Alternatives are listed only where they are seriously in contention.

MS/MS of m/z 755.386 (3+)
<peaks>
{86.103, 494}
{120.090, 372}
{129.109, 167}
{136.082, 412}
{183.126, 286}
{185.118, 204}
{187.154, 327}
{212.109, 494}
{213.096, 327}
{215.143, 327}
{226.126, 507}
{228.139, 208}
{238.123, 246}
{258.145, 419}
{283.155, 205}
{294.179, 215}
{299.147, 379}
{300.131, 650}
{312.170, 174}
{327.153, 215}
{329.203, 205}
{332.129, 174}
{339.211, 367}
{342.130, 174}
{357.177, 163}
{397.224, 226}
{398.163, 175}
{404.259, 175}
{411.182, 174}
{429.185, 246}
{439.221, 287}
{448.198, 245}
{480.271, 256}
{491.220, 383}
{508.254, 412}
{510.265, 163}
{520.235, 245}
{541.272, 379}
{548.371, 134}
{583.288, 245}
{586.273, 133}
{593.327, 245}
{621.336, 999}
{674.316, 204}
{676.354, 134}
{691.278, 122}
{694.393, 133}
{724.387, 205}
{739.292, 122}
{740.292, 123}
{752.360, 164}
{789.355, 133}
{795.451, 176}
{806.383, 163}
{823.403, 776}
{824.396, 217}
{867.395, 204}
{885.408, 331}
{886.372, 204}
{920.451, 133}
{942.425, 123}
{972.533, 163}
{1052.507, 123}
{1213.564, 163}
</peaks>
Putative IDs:
1. PNAPQIM[+15.9949]AVLNLTPDSFYEK: 65%
2. LNAPQIMAVLNLTPDSFYEK: 15%
The evidence is split between these peptides.
Observed mass: 2263.136 Da
Ions assigned under the best match:
<peaks>
{86.103, 494} n/a
{120.090, 372} n/a
{129.109, 167} n/a
{136.082, 412} n/a
{183.126, 286} n/a
{185.118, 204} n/a
{187.154, 327} n/a
{212.109, 494} b(2)
{213.096, 327} n/a
{215.143, 327} n/a
{226.126, 507} n/a
{228.139, 208} n/a
{238.123, 246} n/a
{258.145, 419} y(2)-H2O
{283.155, 205} n/a
{294.179, 215} n/a
{299.147, 379} n/a
{300.131, 650} n/a
{312.170, 174} n/a
{327.153, 215} n/a
{329.203, 205} n/a
{332.129, 174} n/a
{339.211, 367} n/a
{342.130, 174} n/a
{357.177, 163} n/a
{397.224, 226} n/a
{398.163, 175} n/a
{404.259, 175} n/a
{411.182, 174} n/a
{429.185, 246} n/a
{439.221, 287} y(3)
{448.198, 245} n/a
{480.271, 256} n/a
{491.220, 383} b(5)-NH3
{508.254, 412} b(5)
{510.265, 163} n/a
{520.235, 245} n/a
{541.272, 379} y(9)-H2O++
{548.371, 134} n/a
{583.288, 245} n/a
{586.273, 133} y(4)
{593.327, 245} n/a
{621.336, 999} b(6)
{674.316, 204} n/a
{676.354, 134} n/a
{691.278, 122} n/a
{694.393, 133} n/a
{724.387, 205} n/a
{739.292, 122} PDSFYE internal
{740.292, 123} n/a
{752.360, 164} n/a
{789.355, 133} n/a
{795.451, 176} n/a
{806.383, 163} n/a
{823.403, 776} n/a
{824.396, 217} n/a
{867.395, 204} y(7)-H2O
{885.408, 331} y(7)
{886.372, 204} n/a
{920.451, 133} b(9)-H2O
{942.425, 123} n/a
{972.533, 163} n/a
{1052.507, 123} n/a
{1213.564, 163} y(10)
</peaks>

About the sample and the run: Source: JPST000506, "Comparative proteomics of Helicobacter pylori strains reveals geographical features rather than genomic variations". Experimental condition: organism: Helicobacter pylori. The digestion used trypsin.